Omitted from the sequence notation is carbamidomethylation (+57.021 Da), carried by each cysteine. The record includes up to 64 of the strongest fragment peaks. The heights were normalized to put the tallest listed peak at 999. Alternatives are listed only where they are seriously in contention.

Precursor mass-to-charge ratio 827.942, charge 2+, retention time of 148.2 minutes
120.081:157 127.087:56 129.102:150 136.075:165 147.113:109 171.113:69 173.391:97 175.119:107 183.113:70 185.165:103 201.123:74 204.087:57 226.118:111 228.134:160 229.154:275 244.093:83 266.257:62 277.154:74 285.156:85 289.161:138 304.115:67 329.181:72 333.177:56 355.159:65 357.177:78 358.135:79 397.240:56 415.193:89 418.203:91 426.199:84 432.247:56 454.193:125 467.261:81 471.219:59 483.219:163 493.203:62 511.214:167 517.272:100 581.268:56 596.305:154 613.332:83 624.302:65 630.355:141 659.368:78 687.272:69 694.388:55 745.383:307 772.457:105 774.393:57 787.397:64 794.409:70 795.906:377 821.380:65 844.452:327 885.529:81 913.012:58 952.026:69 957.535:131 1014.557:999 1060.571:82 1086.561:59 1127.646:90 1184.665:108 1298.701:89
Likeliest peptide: LGGENGIGIVDIVENR, 0.99
Modifications: none; Explained intensity: 50%; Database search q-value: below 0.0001; Observed mass: 1653.869 Da
Labelled peaks:
171.11 b_2
175.12 y_1
228.13 b_3
244.09 int. EN
285.16 int. NGI
289.16 y_2
329.18 a_4
357.18 b_4
358.14 int. GGEN
418.20 y_3
454.19 b_5-17
471.22 b_5
511.21 b_6-17
517.27 y_4
613.33 y_5-17
624.30 b_7-17
630.36 y_5
745.38 y_6
794.41 b_9-17
844.45 y_7
957.54 y_8
1014.56 y_9
1127.65 y_10
1184.67 y_11
1298.70 y_12

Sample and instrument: Label-free metaproteomics of stool microbes from healthy volunteers and ulcerative colitis patients, run in parallel with 16S rRNA sequencing, to find proteins differing between the groups. A subset of samples was also enriched with a biotinylated fluorophosphonate probe to profile active serine hydrolases. Sample conditions: organism: human gut microbiota; material: fecal microbes (stool). Digest: trypsin. Mass spectrometer: Orbitrap Fusion. Fragmentation method: HCD.